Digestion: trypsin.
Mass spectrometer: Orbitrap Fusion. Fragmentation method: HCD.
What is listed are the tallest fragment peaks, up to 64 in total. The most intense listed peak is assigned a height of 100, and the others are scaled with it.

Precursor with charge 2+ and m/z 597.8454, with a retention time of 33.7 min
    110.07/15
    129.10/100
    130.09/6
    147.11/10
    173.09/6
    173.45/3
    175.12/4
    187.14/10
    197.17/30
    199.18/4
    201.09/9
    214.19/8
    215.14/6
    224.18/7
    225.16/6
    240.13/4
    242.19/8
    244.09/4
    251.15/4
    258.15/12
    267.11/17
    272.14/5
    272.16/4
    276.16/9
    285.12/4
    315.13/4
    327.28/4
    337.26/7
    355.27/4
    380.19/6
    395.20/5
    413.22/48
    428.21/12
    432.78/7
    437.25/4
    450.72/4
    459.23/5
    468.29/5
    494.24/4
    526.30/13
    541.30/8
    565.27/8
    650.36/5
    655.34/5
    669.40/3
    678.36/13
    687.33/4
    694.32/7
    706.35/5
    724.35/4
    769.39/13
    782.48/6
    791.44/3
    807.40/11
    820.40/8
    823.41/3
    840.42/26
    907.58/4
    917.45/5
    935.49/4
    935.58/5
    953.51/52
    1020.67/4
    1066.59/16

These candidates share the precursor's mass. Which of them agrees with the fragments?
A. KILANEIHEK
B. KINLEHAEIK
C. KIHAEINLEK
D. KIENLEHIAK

(A)

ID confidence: very strong
What each peak is: 129.10 (y_1-H2O) | 953.51 (y_8) | 413.22 (y_3) | 840.42 (y_7) | 267.11 (internal HE) | 1066.59 (y_9) | 110.07 (immonium H) | 769.39 (y_6) | 526.30 (y_4) | 428.21 (internal LANE) | 258.15 (y_2-H2O) | 147.11 (y_1) | 276.16 (y_2) | 242.19 (b_2) | 214.19 (a_2) | 224.18 (b_2-H2O) | 337.26 (b_3-H2O) | 130.09 (y_1-NH3) | 380.19 (internal EIH) | 782.48 (b_7) | 225.16 (b_2-NH3) | 395.20 (y_3-H2O) | 655.34 (y_5) | 355.27 (b_3) | 327.28 (a_3) | 251.15 (internal IH) | 315.13 (internal ANE) | 494.24 (internal NEIH) | 244.09 (internal NE) | 935.49 (y_8-H2O) | 669.40 (b_6)